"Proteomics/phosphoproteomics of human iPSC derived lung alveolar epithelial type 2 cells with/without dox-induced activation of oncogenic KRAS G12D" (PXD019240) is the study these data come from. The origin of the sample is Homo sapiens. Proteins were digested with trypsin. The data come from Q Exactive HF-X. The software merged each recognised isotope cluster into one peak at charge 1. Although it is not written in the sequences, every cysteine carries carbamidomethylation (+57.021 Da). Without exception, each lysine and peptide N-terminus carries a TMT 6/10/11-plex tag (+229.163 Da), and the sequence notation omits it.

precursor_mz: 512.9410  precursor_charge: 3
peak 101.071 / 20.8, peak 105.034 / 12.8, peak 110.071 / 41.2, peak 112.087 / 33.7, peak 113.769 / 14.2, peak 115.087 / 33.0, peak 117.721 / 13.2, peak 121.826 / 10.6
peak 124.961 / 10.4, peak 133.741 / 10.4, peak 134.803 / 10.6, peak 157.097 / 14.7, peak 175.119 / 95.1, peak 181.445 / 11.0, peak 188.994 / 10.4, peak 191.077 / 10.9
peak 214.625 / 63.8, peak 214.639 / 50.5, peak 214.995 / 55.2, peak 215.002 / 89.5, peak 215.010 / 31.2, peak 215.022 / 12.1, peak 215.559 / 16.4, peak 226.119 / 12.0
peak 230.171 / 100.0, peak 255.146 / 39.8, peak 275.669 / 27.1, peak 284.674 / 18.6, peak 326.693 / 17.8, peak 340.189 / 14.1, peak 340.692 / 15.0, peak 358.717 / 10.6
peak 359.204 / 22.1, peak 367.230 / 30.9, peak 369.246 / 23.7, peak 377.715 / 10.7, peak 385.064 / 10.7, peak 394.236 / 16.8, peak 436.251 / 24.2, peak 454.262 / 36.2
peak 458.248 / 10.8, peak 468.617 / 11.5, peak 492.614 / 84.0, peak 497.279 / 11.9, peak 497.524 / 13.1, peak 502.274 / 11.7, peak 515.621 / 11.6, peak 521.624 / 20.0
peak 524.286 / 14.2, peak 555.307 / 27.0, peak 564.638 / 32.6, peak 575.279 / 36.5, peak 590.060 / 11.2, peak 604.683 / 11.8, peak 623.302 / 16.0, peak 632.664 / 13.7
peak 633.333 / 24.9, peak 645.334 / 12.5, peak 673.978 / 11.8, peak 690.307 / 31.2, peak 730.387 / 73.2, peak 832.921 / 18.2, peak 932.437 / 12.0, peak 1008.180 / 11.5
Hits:
  HSPQQPSNGSLR [confident]
Mods: only the fixed ones
Molecular formula: C61[13C]4H106N21[15N]O21
Share of listed intensity explained: 30%
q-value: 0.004
Protein match: Tight junction protein 1 (TJP1, Q07157)
Location: 328-339
Precursor neutral mass: 1535.801 Da
Fragment annotation:
| m/z | ion |
|---|---|
| 101.071 | Imm-Q |
| 110.071 | Imm-H |
| 112.087 | Imm-R-17 |
| 175.119 | y1 |
| 230.171 | intact tag |
| 340.189 | b4(2+) |
| 367.230 | b1 |
| 436.251 | b2-18 |
| 454.262 | b2 |
| 633.333 | y6 |
| 730.387 | y7 |